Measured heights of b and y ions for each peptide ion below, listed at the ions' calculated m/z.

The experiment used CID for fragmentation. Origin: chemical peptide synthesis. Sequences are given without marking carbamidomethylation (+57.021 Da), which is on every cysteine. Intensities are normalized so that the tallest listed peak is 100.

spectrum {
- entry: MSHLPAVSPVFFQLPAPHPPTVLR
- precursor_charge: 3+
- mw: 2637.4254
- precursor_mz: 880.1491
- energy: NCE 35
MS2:
356.14/4 [b3]
458.77/1 [y8(2+)]
469.22/9 [b4]
682.42/3 [y6]
721.37/1 [b13(2+)]
736.38/1 [b7]
861.96/4 [b16(2+)]
908.52/2 [y16(2+)]
916.54/1 [y8]
952.03/5 [y17(2+)]
979.01/1 [b18(2+)]
1001.57/2 [y18(2+)]
1019.53/1 [b10]
1037.09/1 [y19(2+)]
1084.63/5 [y10]
1085.61/100 [y20(2+)]
1142.15/8 [y21(2+)]
}

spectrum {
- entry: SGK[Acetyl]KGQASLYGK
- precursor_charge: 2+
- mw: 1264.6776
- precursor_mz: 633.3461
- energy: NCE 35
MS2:
204.13/8 [y2]
314.67/1 [b6(2+)]
315.17/45 [b3]
367.20/27 [y3]
443.26/2 [b4]
450.25/1 [b9(2+)]
476.27/4 [y9(2+)]
480.28/10 [y4]
500.28/6 [b5]
531.78/3 [b10(2+)]
560.29/3 [b11(2+)]
561.32/15 [y10(2+)]
567.31/20 [y5]
589.83/7 [y11(2+)]
628.34/2 [b6]
638.35/3 [y6]
699.38/13 [b7]
766.41/6 [y7]
786.41/6 [b8]
823.43/100 [y8]
899.49/21 [b9]
951.53/42 [y9]
1062.56/28 [b10]
1119.58/9 [b11]
}

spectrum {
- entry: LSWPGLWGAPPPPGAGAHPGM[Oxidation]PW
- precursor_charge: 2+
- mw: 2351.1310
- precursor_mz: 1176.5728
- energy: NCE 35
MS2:
603.26/2 [y5]
654.36/2 [b6]
692.83/3 [y14(2+)]
740.32/1 [y6]
811.36/1 [y7]
840.44/4 [b7]
849.90/2 [y17(2+)]
868.38/3 [y8]
897.46/2 [b8]
906.44/3 [y18(2+)]
923.97/3 [b19(2+)]
934.95/1 [y19(2+)]
939.41/1 [y9]
952.48/5 [b20(2+)]
968.50/18 [b9]
983.48/14 [y20(2+)]
996.44/2 [y10]
1026.00/2 [b21(2+)]
1065.55/4 [b10]
1074.53/2 [b22(2+)]
1076.51/5 [y21(2+)]
1093.49/3 [y11]
1190.54/5 [y12]
1287.59/8 [y13]
1384.65/100 [y14]
1455.68/5 [y15]
1484.77/2 [b15]
1512.71/13 [y16]
1698.78/5 [y17]
}

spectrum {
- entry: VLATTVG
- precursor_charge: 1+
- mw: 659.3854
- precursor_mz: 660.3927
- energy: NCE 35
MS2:
213.16/2 [b2]
284.20/2 [b3]
377.20/4 [y4]
385.24/6 [b4]
448.24/7 [y5]
486.29/25 [b5]
561.32/5 [y6]
585.36/100 [b6]
}

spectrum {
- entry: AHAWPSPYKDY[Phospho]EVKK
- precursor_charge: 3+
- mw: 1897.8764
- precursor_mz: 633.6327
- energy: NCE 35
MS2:
209.10/15 [b2]
275.21/4 [y2]
280.14/12 [b3]
374.28/30 [y3]
431.19/3 [y6(2+)]
455.71/1 [b8(2+)]
466.22/11 [b4]
495.24/2 [y7(2+)]
503.32/8 [y4]
519.76/100 [b9(2+)]
563.27/2 [b5]
576.77/11 [y8(2+)]
577.27/9 [b10(2+)]
625.30/22 [y9(2+)]
650.30/4 [b6]
668.81/5 [y10(2+)]
698.79/6 [b11(2+)]
717.34/25 [y11(2+)]
747.36/2 [b7]
763.31/8 [b12(2+)]
810.38/30 [y12(2+)]
812.85/8 [b13(2+)]
845.90/82 [y13(2+)]
876.89/10 [b14(2+)]
910.42/5 [b8]
914.43/1 [y14(2+)]
1038.52/2 [b9]
1152.53/1 [y8]
1249.59/2 [y9]
}

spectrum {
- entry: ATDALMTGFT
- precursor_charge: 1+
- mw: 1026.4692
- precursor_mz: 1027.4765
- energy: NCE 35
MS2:
425.20/1 [y4]
472.24/4 [b5]
556.24/9 [y5]
603.28/18 [b6]
669.33/3 [y6]
704.33/18 [b7]
740.36/2 [y7]
761.35/20 [b8]
908.42/100 [b9]
}

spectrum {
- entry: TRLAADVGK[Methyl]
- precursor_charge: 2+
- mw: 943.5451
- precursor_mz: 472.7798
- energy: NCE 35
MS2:
161.13/6 [y1]
218.15/5 [y2]
258.16/2 [b2]
317.22/83 [y3]
574.32/2 [y6]
628.34/100 [b6]
687.40/6 [y7]
727.41/2 [b7]
784.43/4 [b8]
}